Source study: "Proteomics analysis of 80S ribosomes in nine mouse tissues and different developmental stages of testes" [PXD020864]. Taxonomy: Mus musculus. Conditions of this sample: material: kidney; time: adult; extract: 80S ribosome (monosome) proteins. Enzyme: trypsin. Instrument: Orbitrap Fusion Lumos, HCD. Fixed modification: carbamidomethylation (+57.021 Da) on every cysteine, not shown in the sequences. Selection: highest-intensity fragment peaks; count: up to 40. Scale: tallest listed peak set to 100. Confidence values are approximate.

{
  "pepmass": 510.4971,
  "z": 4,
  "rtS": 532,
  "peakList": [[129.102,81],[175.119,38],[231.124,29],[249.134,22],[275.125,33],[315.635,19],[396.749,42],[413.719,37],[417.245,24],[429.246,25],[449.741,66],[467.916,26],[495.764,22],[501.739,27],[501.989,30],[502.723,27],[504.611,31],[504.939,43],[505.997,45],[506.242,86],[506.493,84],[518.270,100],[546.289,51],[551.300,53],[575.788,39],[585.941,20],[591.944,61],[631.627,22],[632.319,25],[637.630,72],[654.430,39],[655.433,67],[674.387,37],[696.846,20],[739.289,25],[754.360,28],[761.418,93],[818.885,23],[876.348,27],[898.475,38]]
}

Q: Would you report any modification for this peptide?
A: Negative.

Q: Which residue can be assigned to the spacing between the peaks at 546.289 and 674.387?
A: Spacing 128.098 -> lysine (K), residue mass 128.095.

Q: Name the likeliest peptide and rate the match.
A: KHHEDEIDHHSKEIER
Confidence: 0.99
Lower-ranked matches: nothing close

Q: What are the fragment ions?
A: 175.119 y1+, 249.134 b2-NH3+, 275.125 int HH, 315.635 b5-NH3++, 417.245 y3+, 449.741 y7++, 502.723 b8++, 505.997 precursor-H2O++++, 506.242 precursor-NH3++++, 506.493 precursor-NH3++++ 13C, 518.270 y8++, 546.289 y4+, 575.788 y9++, 591.944 y14+++, 637.630 y15+++, 674.387 y5+, 696.846 y11++, 754.360 y12++, 761.418 y6+, 818.885 y13++, 898.475 y7+